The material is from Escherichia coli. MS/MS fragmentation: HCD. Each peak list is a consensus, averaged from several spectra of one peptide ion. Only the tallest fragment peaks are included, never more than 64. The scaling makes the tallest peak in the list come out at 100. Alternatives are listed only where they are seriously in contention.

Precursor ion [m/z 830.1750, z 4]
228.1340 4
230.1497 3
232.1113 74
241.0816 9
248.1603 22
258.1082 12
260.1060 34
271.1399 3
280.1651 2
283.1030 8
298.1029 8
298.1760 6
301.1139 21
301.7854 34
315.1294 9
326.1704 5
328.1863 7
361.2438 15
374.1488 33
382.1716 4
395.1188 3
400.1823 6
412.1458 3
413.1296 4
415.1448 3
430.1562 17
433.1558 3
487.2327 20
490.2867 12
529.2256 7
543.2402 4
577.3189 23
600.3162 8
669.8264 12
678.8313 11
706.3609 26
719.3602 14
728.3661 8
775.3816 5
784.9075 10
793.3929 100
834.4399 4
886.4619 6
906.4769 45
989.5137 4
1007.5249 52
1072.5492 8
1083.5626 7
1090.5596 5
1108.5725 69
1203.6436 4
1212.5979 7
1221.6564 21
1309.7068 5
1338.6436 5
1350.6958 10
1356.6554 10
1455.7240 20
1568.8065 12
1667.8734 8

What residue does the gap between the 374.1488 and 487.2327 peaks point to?
Taking the difference yields 113.0839, in agreement with leucine or isoleucine (L/I), residue mass 113.0841.

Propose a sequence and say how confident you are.
C[Carbamidomethyl]VNLLERPTEGSVLVDGQELTTLSESELTK
Confidence: 0.99

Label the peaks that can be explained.
793.3929 y7 | 232.1113 a2 | 1108.5725 y10 | 1007.5249 y9 | 906.4769 y8 | 260.1060 b2 | 374.1488 b3 | 706.3609 y6 | 577.3189 y5 | 248.1603 y2 | 1221.6564 y11 | 301.1139 internal DGQ | 1455.7240 b13 | 487.2327 b4 | 430.1562 internal DGQE | 361.2438 y3 | 719.3602 b13-H2O++ | 258.1082 internal QE | 669.8264 b12-H2O++ | 490.2867 y4 | 1568.8065 b14 | 678.8313 b12++ | 1350.6958 y12 | 784.9075 b14++ | 1356.6554 b12 | 315.1294 internal GQE | 600.3162 b5 | 728.3661 b13++ | 1667.8734 b15 | 1083.5626 b9 | 328.1863 internal LVD | 1212.5979 b10 | 400.1823 internal VDGQ | 775.3816 y7-H2O | 1338.6436 b12-H2O | 1090.5596 y10-H2O | 1203.6436 y11-H2O | 228.1340 internal NL | 989.5137 y9-H2O | 834.4399 b15++ | 433.1558 internal SESE | 230.1497 y2-H2O

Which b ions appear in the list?
b2, b3, b4, b5, b9, b10, b12, b13, b14 and b15.

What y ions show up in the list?
y2, y3, y4, y5, y6, y7, y8, y9, y10, y11 and y12.

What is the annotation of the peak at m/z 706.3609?
The peak at m/z 706.3609 is y6: the last 6 residues (ESELTK), charge 1+.

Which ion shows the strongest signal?
Peak m/z 793.3929 -> y7: the last 7 residues (SESELTK), charge 1+.